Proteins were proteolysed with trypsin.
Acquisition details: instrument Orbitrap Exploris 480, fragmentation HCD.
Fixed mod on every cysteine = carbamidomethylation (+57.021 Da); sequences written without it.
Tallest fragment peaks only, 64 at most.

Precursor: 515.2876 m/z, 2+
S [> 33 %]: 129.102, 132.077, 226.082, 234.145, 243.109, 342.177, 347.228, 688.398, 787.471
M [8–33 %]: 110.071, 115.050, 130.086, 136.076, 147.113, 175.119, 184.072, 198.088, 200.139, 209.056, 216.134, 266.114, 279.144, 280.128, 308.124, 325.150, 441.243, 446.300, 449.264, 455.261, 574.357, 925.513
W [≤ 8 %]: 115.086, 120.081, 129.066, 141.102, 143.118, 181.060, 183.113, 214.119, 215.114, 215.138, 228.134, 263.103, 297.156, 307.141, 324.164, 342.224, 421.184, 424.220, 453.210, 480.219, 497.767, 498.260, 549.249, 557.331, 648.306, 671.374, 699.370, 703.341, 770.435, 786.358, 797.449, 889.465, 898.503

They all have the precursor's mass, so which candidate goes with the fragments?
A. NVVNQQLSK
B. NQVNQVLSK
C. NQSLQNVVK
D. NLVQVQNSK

Answer: B
Count of matched b and y ions: 4 for A, 9 for B, 3 for C and 4 for D.

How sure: 99%
Fragment matches:
mz,ion
147.11,y1
234.15,y2
347.23,y3
446.30,y4
574.36,y5
688.40,y6
787.47,y7
243.11,b2
342.18,b3
129.10,y1-H2O
130.09,y1-NH3
216.13,y2-H2O
215.14,y4-NH3^2
557.33,y5-NH3
671.37,y6-NH3
770.44,y7-NH3
898.50,y8-NH3
449.26,y8-H2O^2
226.08,b2-NH3
324.16,b3-H2O
325.15,b3-NH3
215.11,a2
200.14,internal QV-CO
214.12,internal VN
228.13,internal QV
441.24,internal VNQV
455.26,internal NQVL